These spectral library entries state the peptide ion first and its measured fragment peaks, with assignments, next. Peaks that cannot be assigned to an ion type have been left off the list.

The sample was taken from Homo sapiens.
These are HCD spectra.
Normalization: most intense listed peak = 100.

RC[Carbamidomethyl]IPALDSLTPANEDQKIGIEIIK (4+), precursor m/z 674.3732
{101.0718, 6} Imm-Q
{129.1031, 20} y1-H2O
{130.0868, 6} y1-NH3
{141.1026, 6} internal PA-CO
{143.1189, 11} internal IG-CO
{147.1135, 11} y1
{169.0980, 8} internal PA
{171.1137, 7} internal IG
{173.1295, 7} internal SL-CO
{201.1241, 7} internal SL
{215.1397, 8} internal LT
{229.1187, 7} internal LD
{260.1983, 14} y2
{264.1418, 6} b4++
{283.1409, 7} internal PAN
{356.2018, 8} b6++
{397.2093, 13} internal PALD
{402.2284, 6} a3
{413.7171, 7} b7++
{430.2247, 31} b3
{448.2288, 12} b8-H2O++
{457.2344, 12} b8++
{502.3202, 6} y4
{523.2957, 17} y14+++
{527.2130, 8} internal PANED
{564.2994, 21} b10++
{570.3215, 7} a5
{598.3152, 66} b5
{670.1159, 7} precursor-NH3++++
{670.3686, 7} precursor-NH3++++ iso1
{672.4301, 20} y6
{700.3932, 9} y12++
{711.3990, 24} b6
{735.9177, 11} y13++
{775.9308, 8} y14-NH3++
{784.4426, 100} y14++
{826.4313, 32} b7
{834.9647, 46} y15++
{895.4489, 29} b8-H2O
{913.4578, 35} b8
{992.5365, 6} y18++
{1026.5439, 10} b9
{1041.6797, 7} y9
{1127.5975, 7} b10
Confidence in the match: very high